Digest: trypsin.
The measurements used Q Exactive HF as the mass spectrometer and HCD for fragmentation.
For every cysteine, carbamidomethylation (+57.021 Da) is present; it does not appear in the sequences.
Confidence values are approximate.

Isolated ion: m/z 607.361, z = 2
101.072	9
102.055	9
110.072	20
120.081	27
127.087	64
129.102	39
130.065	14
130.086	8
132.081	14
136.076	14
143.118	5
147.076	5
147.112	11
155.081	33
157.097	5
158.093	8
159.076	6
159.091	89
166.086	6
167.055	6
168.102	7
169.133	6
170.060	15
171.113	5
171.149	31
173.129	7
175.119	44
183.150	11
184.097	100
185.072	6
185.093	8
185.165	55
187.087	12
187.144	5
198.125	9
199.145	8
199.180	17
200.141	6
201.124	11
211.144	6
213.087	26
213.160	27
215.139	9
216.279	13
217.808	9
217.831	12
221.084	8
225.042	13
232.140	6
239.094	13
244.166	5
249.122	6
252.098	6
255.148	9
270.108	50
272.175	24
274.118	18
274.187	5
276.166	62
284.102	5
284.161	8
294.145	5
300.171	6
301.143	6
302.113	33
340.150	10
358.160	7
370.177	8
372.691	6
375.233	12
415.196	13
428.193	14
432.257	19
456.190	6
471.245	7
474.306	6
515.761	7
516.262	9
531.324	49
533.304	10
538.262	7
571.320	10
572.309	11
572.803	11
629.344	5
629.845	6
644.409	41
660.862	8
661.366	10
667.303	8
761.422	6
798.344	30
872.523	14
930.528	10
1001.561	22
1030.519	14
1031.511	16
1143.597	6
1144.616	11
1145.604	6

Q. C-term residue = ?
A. Arginine, written R.

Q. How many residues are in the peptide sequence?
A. Length: 10 residues.

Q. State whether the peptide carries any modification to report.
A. Yes. On the peptide: succinylation on K4.

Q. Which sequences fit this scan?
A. VLEK(succ)LGVTVR
Probability correct: 99%
Runners-up: none

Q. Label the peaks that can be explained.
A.
* 102.055 = imm(E)
* 158.093 = y1-NH3+
* 175.119 = y1+
* 185.165 = a2+
* 213.160 = b2+
* 274.187 = y2+
* 375.233 = y3+
* 474.306 = y4+
* 531.324 = y5+
* 644.409 = y6+
* 872.523 = y7+
* 1001.561 = y8+

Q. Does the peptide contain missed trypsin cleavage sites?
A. Count: 0.

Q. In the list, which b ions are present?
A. b2.

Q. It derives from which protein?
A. Actin-related protein 2 (Actr2, P61161), residues 385 to 394.